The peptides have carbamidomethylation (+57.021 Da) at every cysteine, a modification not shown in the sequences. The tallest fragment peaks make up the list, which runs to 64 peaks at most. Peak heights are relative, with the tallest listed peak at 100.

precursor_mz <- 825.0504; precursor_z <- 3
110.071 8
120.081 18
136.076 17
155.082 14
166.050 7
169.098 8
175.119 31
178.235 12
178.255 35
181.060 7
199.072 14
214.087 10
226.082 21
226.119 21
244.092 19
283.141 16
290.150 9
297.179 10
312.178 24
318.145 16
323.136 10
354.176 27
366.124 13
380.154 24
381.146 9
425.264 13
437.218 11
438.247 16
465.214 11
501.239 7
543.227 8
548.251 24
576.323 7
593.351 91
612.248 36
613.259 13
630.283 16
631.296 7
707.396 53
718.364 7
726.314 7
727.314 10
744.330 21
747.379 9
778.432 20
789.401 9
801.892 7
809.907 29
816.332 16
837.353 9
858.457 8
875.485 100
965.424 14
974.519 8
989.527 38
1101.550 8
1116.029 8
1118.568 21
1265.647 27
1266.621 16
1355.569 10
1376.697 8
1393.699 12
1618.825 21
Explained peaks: 175.119 [y1 +R]; 312.178 [y2 +H]; 425.264 [y3 +I]; 593.351 [y5 +PA]; 297.179 [y5^2]; 707.396 [y6 +N]; 778.432 [y7 +A]; 875.485 [y8 +P]; 438.247 [y8^2]; 989.527 [y9 +N]; 1118.568 [y10 +E]; 1265.647 [y11 +F]; 1393.699 [y12 +Q]; 1618.825 [y14 +PQ]; 809.907 [y14^2]; 244.092 [b2 +EN]; 1355.569 [b11]; 576.323 [y5-NH3]; 858.457 [y8-NH3]; 1101.550 [y10-NH3]; 226.082 [b2-H2O]; 323.136 [b3-H2O]; 380.154 [b4-H2O]; 155.082 [internal-PG]; 169.098 [internal-PA]; 226.119 [internal-PQ]; 283.141 [internal-NPA]; 318.145 [internal-PGY]; 354.176 [internal-PQQ]; 465.214 [internal-PGYF]; 612.248 [internal-PGYFM[+15.9949]]; 744.330 [internal-PQQFEN]; 110.071 [H immonium]; 120.081 [F immonium]; 136.076 [Y immonium]
Leading candidate: ENPGYFM[+15.9949]PQQFENPANPAIHR [99%]
Modifications: oxidation on M7
Error: +0.5 ppm
Bonds covered: 13 of 20
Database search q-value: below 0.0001
Observed mass: 2472.129 Da

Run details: The sample under study is from Moorella thermoacetica ATCC 39073. Recorded for this sample: strain: ATCC 39073. Proteolysis was carried out with trypsin. Fragment spectra were generated by HCD and measured on Orbitrap Fusion Lumos.